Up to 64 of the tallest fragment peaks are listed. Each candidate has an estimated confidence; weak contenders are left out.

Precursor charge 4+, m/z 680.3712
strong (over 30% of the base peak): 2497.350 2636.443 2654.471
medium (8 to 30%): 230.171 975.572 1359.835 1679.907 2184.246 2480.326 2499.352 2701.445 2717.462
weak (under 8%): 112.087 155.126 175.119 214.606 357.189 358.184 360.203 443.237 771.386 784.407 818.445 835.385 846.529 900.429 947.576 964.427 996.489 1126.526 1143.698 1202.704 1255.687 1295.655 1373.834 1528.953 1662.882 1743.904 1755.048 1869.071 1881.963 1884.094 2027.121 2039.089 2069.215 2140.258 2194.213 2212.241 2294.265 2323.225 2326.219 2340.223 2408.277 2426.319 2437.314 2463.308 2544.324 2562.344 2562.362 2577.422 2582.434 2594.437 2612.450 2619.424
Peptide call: [TMT6plex]-MK[TMT6plex]QEPVK[TMT6plex]PEEGRDM[Oxidation]ANR (0.90)
Monoisotopic mass: 2717.4561 Da; Precursor error: -0.2 ppm; Intensity explained: 24%; Taxon: Homo sapiens; Order taken from the database: M1-Q3, P5-K7, P8-E9, G11-D13, A15-N16
Fragment matches: imm(R-NH3) (112.087) | y1 (175.119) | tag ion (230.171) | y3 (360.203) | y4-CH4SO (443.237) | y7-CH4SO (771.386) | y7 (835.385) | b3 (846.529) | y8-CH4SO (900.429) | a4 (947.576) | y8 (964.427) | b4 (975.572) | y10-CH4SO (1126.526) | b7 (1528.953) | y13-CH4SO (1679.907) | y13 (1743.904) | b9 (1755.048) | b10 (1884.094) | a13 (2184.246) | b13-H2O (2194.213) | b13 (2212.241) | y16-CH4SO (2294.265)

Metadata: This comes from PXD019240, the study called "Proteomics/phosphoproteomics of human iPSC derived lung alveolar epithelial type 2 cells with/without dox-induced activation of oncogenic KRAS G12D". Source organism: Homo sapiens. Recorded for this sample: strain: iPSC line with NKX2-1 GFP and SFTPC tdTomato reporters; material: iPSC-derived alveolar epithelial type 2 cells; genotype: doxycycline-inducible KRAS G12D in AAVS1; extract: whole proteome; tmt mix: doxycycline vs vehicle. Digestion was done with trypsin. Measured on Q Exactive HF-X. Fragments with a clear isotope pattern were recalculated as singly charged ions.